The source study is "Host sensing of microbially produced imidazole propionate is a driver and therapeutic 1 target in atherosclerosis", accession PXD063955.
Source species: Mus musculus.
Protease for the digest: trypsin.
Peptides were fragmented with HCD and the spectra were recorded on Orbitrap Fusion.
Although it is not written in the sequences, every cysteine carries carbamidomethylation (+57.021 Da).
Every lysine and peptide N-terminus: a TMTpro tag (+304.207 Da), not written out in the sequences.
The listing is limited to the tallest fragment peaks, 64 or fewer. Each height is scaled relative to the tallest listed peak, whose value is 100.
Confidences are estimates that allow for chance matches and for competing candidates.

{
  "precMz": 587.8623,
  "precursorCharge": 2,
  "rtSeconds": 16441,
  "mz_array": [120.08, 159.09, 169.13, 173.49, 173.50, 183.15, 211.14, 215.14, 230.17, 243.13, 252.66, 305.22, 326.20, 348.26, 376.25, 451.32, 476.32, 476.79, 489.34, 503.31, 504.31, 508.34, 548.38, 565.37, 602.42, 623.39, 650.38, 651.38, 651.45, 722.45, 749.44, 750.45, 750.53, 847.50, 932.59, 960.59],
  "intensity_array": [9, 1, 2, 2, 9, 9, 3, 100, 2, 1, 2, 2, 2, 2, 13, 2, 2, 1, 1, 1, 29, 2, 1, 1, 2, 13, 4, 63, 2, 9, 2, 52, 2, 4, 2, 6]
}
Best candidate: AQFVPLPV
Confidence: 0.99
PTMs: only the fixed ones | Mass error: +1.5 ppm | Backbone bonds with an ion: 6 of 7 | Protein match: Alpha-2-HS-glycoprotein (AHSG, P12763) | Position in protein: 188-195 | Measured neutral mass: 1173.710 Da | Peptide ends: one end was not made by the enzyme
Peak assignments:
120.08: imm. F
183.15: int(PL-CO)
211.14: int(PL)
215.14: y2
305.22: intact tag
348.26: a1
376.25: b1
476.32: a2
504.31: b2
623.39: a3
651.38: b3
722.45: a4
750.45: b4
847.50: b5
932.59: a6
960.59: b6